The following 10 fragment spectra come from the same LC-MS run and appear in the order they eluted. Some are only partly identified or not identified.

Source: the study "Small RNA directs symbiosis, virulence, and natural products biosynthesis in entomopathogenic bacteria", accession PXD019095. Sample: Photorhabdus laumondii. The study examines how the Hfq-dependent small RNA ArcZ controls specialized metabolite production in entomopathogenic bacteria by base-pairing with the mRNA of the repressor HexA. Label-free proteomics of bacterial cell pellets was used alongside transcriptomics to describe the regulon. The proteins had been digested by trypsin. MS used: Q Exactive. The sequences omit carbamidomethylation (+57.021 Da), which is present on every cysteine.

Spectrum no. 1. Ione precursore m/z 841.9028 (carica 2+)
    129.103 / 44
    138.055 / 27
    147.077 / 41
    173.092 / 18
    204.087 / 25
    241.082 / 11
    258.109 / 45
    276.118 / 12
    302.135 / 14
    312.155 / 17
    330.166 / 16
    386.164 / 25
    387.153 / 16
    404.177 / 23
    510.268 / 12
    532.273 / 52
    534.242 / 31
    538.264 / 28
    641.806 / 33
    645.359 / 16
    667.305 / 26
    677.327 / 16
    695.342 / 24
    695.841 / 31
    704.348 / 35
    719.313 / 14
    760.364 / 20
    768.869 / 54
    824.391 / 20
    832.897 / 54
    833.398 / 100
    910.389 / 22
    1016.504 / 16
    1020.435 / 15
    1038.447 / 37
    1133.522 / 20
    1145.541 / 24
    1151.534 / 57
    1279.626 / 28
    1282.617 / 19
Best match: unidentified

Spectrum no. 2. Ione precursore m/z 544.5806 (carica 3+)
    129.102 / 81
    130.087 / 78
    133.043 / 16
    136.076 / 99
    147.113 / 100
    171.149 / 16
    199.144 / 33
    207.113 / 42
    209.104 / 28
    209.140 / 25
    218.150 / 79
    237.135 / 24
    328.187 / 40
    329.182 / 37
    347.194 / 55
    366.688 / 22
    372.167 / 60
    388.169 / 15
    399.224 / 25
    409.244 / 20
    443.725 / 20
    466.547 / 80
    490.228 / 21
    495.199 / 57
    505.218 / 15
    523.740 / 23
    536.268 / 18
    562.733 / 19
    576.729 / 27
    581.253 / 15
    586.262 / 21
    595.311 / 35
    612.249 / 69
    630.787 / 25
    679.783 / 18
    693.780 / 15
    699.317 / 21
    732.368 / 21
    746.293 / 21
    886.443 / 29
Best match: unassigned

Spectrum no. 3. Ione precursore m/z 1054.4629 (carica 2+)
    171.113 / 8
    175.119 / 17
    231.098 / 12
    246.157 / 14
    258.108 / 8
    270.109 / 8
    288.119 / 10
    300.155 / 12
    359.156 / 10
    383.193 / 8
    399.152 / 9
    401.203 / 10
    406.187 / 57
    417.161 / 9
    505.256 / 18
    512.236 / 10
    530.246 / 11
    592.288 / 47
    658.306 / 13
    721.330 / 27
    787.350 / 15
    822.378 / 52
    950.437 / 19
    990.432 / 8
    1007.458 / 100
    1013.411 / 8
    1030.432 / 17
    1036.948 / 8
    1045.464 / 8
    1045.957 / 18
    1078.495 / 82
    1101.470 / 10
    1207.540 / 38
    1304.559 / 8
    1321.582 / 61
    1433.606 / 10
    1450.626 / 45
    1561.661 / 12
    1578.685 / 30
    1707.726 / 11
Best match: unassigned

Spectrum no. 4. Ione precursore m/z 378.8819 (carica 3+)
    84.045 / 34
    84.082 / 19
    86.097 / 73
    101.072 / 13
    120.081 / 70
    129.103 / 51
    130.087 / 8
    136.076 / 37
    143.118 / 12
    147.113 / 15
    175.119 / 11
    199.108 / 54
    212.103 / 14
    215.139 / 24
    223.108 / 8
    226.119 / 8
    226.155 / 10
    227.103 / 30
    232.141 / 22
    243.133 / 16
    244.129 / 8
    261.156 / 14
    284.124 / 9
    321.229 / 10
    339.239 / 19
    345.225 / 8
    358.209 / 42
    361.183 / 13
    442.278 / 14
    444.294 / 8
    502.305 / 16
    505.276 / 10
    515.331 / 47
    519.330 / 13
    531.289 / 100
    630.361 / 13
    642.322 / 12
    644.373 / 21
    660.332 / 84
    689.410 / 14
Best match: KPLYQFPNK (secure)
Calculated mass: 1133.6233 Da
Interpreted peaks: 86.097 is Imm-L/I, 120.081 is Imm-F, 129.103 is y1-H2O, 358.209 is y3, 136.076 is Imm-Y, 84.045 is Imm-Q-NH3, 84.082 is Imm-K-NH3, 339.239 is b3, 502.305 is b4, 147.113 is y1, 261.156 is y2, 630.361 is b5, 101.072 is Imm-Q, 226.155 is b2, 321.229 is b3-H2O, 505.276 is y4, 130.087 is y1-NH3, 244.129 is y2-NH3

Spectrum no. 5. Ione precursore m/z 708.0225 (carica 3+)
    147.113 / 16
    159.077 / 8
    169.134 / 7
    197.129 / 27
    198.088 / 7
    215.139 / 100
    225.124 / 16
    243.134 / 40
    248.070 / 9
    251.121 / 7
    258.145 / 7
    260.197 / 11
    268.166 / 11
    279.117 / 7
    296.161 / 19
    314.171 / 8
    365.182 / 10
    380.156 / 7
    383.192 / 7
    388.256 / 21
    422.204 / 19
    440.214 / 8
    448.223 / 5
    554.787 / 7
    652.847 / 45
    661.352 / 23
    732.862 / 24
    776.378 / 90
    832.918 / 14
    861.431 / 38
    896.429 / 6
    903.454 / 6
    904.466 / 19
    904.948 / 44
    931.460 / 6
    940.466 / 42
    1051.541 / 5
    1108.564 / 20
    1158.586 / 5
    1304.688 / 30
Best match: unidentified

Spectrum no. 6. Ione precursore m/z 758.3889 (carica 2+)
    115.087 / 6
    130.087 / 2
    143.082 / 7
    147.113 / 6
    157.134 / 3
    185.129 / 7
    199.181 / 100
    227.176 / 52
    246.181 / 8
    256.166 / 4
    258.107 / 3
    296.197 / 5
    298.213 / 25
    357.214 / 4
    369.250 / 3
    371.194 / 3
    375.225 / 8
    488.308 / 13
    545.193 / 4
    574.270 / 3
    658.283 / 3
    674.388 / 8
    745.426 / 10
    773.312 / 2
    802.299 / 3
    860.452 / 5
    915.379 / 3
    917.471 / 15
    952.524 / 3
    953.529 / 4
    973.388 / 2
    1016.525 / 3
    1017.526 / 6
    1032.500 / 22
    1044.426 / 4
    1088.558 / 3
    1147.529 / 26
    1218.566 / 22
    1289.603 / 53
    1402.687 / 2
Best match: no confident match

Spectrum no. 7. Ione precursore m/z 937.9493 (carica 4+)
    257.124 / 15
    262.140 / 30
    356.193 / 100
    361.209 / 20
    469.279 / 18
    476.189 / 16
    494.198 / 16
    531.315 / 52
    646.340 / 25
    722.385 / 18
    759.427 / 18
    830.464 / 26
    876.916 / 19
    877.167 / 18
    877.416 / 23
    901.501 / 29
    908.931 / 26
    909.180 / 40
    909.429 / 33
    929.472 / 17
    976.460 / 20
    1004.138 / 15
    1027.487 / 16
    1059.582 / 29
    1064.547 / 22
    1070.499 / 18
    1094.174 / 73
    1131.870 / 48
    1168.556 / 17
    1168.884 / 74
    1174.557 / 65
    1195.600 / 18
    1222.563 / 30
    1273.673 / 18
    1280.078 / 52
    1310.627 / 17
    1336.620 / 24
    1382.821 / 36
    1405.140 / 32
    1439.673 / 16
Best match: no confident match

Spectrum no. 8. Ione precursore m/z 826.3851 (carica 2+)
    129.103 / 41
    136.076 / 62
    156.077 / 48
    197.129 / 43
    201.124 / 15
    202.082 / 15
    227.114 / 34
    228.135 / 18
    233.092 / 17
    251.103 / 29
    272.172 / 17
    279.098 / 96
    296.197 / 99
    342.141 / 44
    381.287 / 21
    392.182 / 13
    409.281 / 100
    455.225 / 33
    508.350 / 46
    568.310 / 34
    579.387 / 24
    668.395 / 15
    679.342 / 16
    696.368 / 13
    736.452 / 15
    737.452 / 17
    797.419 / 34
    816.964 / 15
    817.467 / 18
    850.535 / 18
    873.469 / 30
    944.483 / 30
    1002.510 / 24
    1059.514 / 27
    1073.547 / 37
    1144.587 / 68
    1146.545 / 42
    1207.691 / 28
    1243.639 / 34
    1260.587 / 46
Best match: none found

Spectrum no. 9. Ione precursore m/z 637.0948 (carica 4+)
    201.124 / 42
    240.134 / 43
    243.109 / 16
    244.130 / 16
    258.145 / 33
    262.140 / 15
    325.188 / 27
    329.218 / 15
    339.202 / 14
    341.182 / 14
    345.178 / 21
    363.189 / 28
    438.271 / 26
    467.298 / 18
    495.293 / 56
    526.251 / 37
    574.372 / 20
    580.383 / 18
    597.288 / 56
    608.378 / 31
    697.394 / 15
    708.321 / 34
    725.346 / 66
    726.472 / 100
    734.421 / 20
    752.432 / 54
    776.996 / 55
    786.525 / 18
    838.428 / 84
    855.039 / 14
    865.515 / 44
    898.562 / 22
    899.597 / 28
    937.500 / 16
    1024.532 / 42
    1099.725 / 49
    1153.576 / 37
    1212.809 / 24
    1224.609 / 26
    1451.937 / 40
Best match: unassigned

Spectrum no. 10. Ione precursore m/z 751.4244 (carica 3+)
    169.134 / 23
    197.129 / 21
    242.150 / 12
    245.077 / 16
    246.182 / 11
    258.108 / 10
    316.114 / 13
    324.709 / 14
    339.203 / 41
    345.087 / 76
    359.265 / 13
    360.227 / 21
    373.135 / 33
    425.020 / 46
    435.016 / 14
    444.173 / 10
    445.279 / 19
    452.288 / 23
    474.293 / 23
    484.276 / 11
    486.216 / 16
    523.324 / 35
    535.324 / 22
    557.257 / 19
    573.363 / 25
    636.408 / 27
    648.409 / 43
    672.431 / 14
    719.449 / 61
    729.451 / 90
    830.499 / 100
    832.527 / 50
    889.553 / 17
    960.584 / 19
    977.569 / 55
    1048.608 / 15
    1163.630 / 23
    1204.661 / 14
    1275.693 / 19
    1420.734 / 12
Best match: unknown